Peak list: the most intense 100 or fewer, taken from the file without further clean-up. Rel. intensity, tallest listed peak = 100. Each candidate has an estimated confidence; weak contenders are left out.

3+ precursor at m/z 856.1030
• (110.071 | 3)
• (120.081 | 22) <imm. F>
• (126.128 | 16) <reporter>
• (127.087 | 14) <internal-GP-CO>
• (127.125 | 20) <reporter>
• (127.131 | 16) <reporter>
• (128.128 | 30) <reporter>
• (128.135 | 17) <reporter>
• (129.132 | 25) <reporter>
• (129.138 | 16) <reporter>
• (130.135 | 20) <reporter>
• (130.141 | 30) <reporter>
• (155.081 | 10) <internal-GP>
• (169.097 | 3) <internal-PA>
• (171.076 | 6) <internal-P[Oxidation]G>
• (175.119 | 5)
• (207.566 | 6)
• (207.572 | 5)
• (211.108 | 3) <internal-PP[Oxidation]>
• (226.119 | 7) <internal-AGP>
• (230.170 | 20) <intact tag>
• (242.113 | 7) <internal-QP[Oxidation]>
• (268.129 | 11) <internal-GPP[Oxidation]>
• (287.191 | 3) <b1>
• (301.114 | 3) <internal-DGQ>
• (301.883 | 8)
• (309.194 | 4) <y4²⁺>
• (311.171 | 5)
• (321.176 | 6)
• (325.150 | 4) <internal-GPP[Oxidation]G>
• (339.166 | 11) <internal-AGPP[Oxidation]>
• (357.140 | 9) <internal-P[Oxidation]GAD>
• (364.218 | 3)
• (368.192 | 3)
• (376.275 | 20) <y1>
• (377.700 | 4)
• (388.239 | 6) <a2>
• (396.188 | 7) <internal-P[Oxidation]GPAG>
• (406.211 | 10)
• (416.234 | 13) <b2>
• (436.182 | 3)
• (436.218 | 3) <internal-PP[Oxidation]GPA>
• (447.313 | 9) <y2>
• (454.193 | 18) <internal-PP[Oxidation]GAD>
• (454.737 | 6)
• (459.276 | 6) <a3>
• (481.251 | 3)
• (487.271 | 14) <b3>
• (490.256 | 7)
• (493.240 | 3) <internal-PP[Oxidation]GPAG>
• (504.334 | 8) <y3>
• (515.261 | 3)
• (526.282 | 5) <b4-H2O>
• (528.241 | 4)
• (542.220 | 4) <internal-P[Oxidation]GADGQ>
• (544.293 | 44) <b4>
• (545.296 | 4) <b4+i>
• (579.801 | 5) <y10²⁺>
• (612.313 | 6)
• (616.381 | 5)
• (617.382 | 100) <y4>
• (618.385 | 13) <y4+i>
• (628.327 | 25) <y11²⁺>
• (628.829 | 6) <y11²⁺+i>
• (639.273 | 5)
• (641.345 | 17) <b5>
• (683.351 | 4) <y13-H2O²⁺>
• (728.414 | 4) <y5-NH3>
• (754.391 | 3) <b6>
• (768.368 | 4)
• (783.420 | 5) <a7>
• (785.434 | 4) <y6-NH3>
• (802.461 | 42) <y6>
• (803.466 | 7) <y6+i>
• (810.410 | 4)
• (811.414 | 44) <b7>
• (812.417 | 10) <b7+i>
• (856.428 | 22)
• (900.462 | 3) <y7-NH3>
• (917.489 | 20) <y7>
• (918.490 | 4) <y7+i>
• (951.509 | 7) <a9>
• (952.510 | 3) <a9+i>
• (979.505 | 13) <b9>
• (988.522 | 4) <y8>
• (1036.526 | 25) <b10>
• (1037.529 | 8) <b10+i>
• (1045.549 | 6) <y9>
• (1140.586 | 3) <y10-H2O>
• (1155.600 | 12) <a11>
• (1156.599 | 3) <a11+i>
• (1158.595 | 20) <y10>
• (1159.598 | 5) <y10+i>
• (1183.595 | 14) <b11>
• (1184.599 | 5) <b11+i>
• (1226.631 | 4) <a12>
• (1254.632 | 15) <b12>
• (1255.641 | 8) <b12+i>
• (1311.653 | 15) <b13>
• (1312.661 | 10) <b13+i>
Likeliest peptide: [TMT6plex]-GEAGPP[Oxidation]GPAGFAGPP[Oxidation]GADGQP[Oxidation]GAK[TMT6plex]
Posterior probability: 90%
Could also be: none in contention
Formula: C106[13C]8H174N28[15N]2O37 | Theoretical neutral mass: 2565.2865 Da | Matched intensity: 88% | From protein: Collagen alpha-1(I) chain (Col1a1, P11087) | Location: 792-815 | Species: Mus musculus | Measured neutral mass: 2565.287 Da | Residues the ladder does not order: P8-A9, G19-Q20

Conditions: Sample species: Mus musculus. The sample: material: heart; mixed conditions: sexes and strains or genotypes in one TMT set; fraction: 3. Proteolysis: trypsin. Fragmentation was carried out by HCD, with Q Exactive HF as the instrument.